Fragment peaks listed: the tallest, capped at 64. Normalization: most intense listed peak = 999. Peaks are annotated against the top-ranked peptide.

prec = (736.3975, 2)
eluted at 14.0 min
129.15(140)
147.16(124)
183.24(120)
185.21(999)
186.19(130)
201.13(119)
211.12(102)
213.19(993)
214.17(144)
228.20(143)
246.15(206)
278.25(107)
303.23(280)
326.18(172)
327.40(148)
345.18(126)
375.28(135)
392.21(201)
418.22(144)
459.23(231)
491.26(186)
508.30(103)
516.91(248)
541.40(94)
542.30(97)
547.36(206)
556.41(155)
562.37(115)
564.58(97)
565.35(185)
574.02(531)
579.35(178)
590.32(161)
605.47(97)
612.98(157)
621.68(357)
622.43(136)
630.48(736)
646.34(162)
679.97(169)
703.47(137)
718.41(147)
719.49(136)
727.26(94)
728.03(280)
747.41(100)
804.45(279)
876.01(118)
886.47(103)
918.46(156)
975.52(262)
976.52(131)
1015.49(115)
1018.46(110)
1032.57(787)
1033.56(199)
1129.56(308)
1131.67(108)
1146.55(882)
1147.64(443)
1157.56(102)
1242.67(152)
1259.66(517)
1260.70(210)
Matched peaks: 147.16: y1 | 303.23: y2 | 418.22: y3 | 547.36: y4 | 646.34: y5 | 747.41: y6 | 804.45: y7 | 918.46: y8 | 975.52: y9 | 1032.57: y10 | 516.91: y10²⁺ | 1146.55: y11 | 574.02: y11²⁺ | 1259.66: y12 | 630.48: y12²⁺ | 679.97: y13²⁺ | 213.19: b2 | 326.18: b3 | 129.15: y1-H2O | 1015.49: y10-NH3 | 1129.56: y11-NH3 | 1242.67: y12-NH3 | 185.21: a2 | 976.52: y9+i | 1033.56: y10+i | 1147.64: y11+i | 1260.70: y12+i
Likeliest peptide: LVINGGNGTVEDRK [near certain]
PTMs: none
Elemental formula: C61H106N20O22
Theoretical neutral mass: 1470.7791 Da
Mass error: +0.9 ppm
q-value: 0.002
Protein: CD44 antigen (Cd44, P15379)
Location: 718-731
Protein's organism: Mus musculus

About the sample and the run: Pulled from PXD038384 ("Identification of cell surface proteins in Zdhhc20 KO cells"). The sample was sourced from Mus musculus. Cell surface proteins biotinylated with Sulfo-NHS-SS-biotin and enriched, then digested; about 1 µg loaded on Evotips and separated on an Evosep One (15 cm column, 44 min) coupled to an Orbitrap Fusion Lumos, positive mode, with ion trap CID MS2. The digest was prepared with trypsin. Instrument: Orbitrap Fusion Lumos (fragmentation by HCD). The fragment scans are low resolution (about ±0.5 m/z).